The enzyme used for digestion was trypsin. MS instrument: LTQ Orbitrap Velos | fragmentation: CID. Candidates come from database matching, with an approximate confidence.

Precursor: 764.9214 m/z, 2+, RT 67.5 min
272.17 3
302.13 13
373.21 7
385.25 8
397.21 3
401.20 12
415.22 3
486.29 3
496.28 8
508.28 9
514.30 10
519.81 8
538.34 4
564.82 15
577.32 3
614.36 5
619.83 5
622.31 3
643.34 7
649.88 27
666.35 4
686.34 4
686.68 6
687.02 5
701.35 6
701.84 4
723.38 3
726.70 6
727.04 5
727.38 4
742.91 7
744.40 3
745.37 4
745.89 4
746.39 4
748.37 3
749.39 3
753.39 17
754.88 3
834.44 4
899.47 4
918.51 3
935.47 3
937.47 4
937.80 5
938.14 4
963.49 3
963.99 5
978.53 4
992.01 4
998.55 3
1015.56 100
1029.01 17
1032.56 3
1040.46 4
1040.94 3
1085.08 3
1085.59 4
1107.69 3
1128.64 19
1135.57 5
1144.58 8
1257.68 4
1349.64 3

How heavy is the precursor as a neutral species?
1527.828 Da; that is (m/z − 1.00728) times 2.

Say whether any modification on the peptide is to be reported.
Yes, report deamidation on Q10.

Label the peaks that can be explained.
[(272.17, "y_2 +PR"), (385.25, "y_3 +I"), (643.34, "y_5 +EQ(deam)"), (918.51, "y_7 +FK"), (1128.64, "y_9 +LP"), (564.82, "y_9++"), (614.36, "y_10++ +V"), (649.88, "y_11++ +A"), (302.13, "b_3 +TEA"), (401.20, "b_4 +V"), (1015.56, "b_9"), (508.28, "b_9++"), (1144.58, "b_10 +Q(deam)"), (1257.68, "b_11 +I"), (496.28, "b_5-H2O"), (373.21, "a_4"), (744.40, "int PFKEQ(deam)I")]

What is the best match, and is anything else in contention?
TEAVLPFKEQ(deam)IPR (99%)

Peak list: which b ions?
b3, b4, b9, b10 and b11.